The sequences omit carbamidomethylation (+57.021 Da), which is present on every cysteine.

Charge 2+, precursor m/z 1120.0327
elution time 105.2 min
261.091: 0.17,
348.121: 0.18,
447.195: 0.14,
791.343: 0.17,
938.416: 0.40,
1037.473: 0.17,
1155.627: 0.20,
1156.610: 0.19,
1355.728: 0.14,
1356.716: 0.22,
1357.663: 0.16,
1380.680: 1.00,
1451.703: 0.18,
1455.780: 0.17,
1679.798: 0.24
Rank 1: VSMELGGNAPFVVFDDADLDK 0.90
PTMs: none | Formula: C99H151N23O34S | Theoretical neutral mass: 2238.0515 Da | Precursor mass error: -0.3 ppm | Matched intensity: 71% | Bonds covered: 7 of 20 | Protein: NAD-dependent succinate-semialdehyde dehydrogenase (NMQ05_14295, A0ACD4B3R4) | Neutral mass: 2238.051 Da | Residues whose order the peaks leave open: V1-E4, G6-N8, P10-V12, D15-K21
Peak annotations: 261.091: int(ME), 348.121: int(SME), 447.195: b4, 791.343: y7, 938.416: y8, 1037.473: y9, 1380.680: y12, 1451.703: y13, 1679.798: y16

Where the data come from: Taxon: Microbacterium sp. Experimental condition: strain: HG3. Proteolysis: trypsin. Instrument | Q Exactive HF.